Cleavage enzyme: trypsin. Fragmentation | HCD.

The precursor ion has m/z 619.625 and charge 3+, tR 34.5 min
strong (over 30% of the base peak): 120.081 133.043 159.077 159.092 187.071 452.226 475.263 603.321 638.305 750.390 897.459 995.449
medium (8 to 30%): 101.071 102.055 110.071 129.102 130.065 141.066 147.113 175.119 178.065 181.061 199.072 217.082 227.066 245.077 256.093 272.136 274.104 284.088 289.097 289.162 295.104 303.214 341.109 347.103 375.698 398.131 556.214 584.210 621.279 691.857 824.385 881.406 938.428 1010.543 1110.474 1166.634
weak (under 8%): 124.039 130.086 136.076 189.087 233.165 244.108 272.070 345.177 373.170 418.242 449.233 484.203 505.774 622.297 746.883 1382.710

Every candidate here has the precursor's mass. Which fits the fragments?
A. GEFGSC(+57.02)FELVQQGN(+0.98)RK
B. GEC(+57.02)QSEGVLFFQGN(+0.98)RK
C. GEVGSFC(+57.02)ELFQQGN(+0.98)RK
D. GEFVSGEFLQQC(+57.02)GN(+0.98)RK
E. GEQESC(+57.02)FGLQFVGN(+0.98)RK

B, GEC(+57.02)QSEGVLFFQGN(+0.98)RK.

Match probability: 99%
Ion assignments: 147.113 = y1 | 303.214 = y2 | 418.242 = y3 | 475.263 = y4 | 603.321 = y5 | 750.390 = y6 | 375.698 = y6++ | 897.459 = y7 | 449.233 = y7++ | 1010.543 = y8 | 505.774 = y8++ | 1166.634 = y10 | 1382.710 = y12 | 691.857 = y12++ | 187.071 = b2 | 347.103 = b3 | 129.102 = y1-H2O | 130.086 = y1-NH3 | 746.883 = y13-H2O++ | 159.077 = a2 | 256.093 = internal SEG-H2O | 274.104 = internal SEG | 373.170 = internal SEGV | 101.071 = immonium Q | 102.055 = immonium E | 120.081 = immonium F | 133.043 = immonium C(cam)